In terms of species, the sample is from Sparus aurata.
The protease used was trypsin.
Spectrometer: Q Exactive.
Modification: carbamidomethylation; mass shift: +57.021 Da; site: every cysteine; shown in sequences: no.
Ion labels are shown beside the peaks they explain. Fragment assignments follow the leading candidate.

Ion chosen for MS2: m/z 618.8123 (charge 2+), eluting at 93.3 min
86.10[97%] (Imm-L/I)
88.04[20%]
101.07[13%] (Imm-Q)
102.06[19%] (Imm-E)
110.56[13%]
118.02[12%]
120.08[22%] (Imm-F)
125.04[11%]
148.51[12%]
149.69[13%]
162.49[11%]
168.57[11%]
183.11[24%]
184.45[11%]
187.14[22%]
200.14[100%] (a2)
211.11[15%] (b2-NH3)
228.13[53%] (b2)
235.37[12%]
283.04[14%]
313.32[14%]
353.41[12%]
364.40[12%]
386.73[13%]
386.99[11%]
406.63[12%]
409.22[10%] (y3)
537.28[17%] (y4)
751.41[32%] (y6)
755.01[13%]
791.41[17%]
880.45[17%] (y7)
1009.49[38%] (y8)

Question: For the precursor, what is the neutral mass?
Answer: 1235.610 Da, from (m/z − 1.00728) × 2.

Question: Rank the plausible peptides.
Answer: NLEETIQSFR (0.99)

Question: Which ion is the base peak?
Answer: The m/z 200.14 peak is a2, meaning the first 2 residues (NL), charge 1+, minus CO.

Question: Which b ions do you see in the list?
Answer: b2.